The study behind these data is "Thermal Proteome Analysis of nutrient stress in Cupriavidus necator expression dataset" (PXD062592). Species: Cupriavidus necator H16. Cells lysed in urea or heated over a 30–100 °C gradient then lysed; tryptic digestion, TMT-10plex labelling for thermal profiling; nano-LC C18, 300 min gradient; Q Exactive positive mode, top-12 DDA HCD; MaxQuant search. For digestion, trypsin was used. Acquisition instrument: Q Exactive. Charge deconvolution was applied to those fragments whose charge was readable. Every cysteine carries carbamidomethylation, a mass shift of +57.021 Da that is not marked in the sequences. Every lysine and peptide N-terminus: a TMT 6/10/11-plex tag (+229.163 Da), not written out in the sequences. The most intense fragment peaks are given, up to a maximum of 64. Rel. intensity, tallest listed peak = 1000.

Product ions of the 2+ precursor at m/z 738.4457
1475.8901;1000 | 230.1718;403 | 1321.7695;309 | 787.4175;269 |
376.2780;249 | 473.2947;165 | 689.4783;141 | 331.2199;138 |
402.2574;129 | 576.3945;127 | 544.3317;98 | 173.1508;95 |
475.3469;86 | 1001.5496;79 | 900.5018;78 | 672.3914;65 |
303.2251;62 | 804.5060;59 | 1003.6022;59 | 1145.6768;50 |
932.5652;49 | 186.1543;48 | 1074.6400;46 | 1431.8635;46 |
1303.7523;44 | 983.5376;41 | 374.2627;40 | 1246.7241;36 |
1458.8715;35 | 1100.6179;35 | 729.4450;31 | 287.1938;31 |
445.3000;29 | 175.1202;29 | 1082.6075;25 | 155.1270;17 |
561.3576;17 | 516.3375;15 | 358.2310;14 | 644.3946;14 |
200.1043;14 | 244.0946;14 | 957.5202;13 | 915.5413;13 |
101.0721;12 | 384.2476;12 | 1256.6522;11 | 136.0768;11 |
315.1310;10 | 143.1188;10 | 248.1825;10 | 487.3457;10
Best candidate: TAAAQDITVK [0.99]
Chemical formula: C59[13C]8H116N14[15N]2O20
Monoisotopic mass: 1474.8761 Da
Precursor error: +0.5 ppm
Backbone bonds with an ion: 9 of 9
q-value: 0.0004
Neutral mass: 1474.877 Da
Assigned peaks:
1475.8901;1000 [parent] | 230.1718;403 [intact tag] | 1321.7695;309 [n/a] | 787.4175;269 [b6] |
376.2780;249 [y1] | 473.2947;165 [b3] | 689.4783;141 [y4] | 331.2199;138 [b1] |
402.2574;129 [b2] | 576.3945;127 [y3] | 544.3317;98 [b4] | 173.1508;95 [n/a] |
475.3469;86 [y2] | 1001.5496;79 [b8] | 900.5018;78 [b7] | 672.3914;65 [b5] |
303.2251;62 [a1] | 804.5060;59 [y5] | 1003.6022;59 [y7] | 1145.6768;50 [y9] |
932.5652;49 [y6] | 186.1543;48 [n/a] | 1074.6400;46 [y8] | 1431.8635;46 [n/a] |
1303.7523;44 [n/a] | 983.5376;41 [b8-18] | 374.2627;40 [a2] | 1246.7241;36 [n/a] |
1458.8715;35 [n/a] | 1100.6179;35 [b9] | 729.4450;31 [parent-18^2] | 287.1938;31 [n/a] |
445.3000;29 [a3] | 175.1202;29 [n/a] | 1082.6075;25 [b9-18] | 155.1270;17 [n/a] |
561.3576;17 [n/a] | 516.3375;15 [a4] | 358.2310;14 [n/a] | 644.3946;14 [a5] |
200.1043;14 [internal AQ] | 244.0946;14 [internal QD] | 957.5202;13 [n/a] | 915.5413;13 [y6-17] |
101.0721;12 [imm Q] | 384.2476;12 [b2-18] | 1256.6522;11 [n/a] | 136.0768;11 [n/a] |
315.1310;10 [internal AQD] | 143.1188;10 [n/a] | 248.1825;10 [n/a] | 487.3457;10 [n/a]